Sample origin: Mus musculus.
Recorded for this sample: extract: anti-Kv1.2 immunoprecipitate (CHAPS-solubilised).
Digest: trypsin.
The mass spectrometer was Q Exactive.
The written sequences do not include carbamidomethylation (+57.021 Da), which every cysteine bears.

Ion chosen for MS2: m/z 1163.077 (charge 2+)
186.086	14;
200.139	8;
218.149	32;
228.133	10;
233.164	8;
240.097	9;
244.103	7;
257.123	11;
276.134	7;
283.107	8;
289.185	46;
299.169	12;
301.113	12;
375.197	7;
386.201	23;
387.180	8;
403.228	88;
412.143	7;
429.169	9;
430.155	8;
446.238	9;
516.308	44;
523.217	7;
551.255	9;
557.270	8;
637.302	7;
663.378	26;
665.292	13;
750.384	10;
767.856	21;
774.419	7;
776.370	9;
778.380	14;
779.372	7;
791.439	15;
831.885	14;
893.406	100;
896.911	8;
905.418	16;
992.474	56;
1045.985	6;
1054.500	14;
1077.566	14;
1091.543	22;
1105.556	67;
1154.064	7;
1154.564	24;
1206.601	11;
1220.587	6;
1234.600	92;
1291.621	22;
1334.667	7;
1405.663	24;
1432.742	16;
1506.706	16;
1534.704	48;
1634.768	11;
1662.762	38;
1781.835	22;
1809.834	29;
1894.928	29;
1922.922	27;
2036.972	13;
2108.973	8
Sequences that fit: no confident match
Neutral mass: 2324.139 Da